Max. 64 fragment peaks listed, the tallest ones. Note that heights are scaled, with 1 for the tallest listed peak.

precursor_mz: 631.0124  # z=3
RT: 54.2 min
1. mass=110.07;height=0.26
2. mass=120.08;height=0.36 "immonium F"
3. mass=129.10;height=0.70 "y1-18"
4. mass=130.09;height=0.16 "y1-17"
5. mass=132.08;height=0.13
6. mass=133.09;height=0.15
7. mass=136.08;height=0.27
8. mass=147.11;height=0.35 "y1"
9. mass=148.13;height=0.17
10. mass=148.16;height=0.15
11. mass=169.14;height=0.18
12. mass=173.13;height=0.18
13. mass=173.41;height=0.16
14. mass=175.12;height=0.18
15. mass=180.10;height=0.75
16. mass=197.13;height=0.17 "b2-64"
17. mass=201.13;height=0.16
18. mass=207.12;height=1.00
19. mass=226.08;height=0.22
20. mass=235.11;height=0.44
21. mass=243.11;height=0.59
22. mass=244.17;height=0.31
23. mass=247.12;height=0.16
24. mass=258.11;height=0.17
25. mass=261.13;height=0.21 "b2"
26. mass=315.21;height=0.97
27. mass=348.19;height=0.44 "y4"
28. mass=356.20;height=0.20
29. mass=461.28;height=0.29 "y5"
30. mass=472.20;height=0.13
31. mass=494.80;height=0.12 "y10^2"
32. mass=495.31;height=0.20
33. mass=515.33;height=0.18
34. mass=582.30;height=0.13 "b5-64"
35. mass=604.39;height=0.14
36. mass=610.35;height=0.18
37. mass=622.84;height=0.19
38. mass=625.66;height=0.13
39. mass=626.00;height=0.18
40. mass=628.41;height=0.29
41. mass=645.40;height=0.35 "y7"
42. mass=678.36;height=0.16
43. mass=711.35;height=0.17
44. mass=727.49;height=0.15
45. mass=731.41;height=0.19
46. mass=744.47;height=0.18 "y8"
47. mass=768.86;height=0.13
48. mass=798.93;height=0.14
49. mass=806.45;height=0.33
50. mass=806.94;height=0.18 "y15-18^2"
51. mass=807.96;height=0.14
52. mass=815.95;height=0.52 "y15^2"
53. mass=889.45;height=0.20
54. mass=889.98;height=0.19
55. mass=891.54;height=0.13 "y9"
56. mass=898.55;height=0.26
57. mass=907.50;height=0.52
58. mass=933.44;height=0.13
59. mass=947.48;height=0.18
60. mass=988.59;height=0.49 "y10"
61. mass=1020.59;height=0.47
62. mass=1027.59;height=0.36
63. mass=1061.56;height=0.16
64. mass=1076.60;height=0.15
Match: LM(ox)EQQEKPFVAILGGSK (confidence 99%)
Elemental formula: C84H139N21O26S
Theoretical neutral mass: 1889.9921 Da
Order taken from the database: L1-M2, E3-K7, A11-I12, G14-S16
Looks chimeric with: SFEGNVLSIPAK, charge 2, m/z 631.35; its peaks: 235.11 -> b2; 315.21 -> y3; 628.41 -> y6; 898.55 -> y9; 1027.59 -> y10

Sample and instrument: The proteins were cleaved with trypsin. The instrument was Orbitrap Fusion, and the fragmentation method was HCD.